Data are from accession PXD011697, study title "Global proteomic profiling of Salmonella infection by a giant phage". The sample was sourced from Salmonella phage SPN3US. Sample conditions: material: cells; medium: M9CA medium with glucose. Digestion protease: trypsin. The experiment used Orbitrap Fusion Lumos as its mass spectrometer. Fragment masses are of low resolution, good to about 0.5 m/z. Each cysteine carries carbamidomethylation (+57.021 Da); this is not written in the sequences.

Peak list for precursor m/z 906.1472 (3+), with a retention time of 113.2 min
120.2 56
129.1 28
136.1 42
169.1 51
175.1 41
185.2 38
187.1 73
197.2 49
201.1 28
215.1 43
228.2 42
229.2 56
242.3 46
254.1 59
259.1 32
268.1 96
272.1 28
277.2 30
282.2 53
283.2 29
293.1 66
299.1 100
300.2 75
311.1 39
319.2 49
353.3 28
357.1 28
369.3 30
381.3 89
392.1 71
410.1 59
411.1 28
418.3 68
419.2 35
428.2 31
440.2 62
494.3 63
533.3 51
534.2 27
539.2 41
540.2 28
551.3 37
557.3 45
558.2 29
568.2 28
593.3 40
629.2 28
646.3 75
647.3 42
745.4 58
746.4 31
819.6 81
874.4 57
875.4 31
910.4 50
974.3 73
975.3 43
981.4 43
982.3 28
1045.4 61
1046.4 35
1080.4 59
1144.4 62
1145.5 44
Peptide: EGLQFYEVIPVALIVAGTQM(+15.99)ATGHR
Confidence: strong
Not ruled out: none
Modifications: oxidation on M20; Chemical formula: C122H194N32O36S; Calculated mass: 2715.4054 Da; Precursor mass error: +5.3 ppm; Matched intensity: 24%; Cleavages seen: 9 of 24; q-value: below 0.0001; Observed mass: 2715.420 Da; Order taken from the database: E1-G2, L3-Q4, F5-I9, P10-L13, G17-T22, G23-H24
What each peak is: 120.2 = imm. F | 136.1 = imm. Y | 175.1 = y1 | 187.1 = b2 | 272.1 = a3 | 369.3 = y3 | 428.2 = b4 | 629.2 = y12^2 | 819.6 = y16^2 | 974.3 = y9 | 975.3 = y9 isotope | 1045.4 = y10 | 1046.4 = y10 isotope | 1144.4 = y11 | 1145.5 = y11 isotope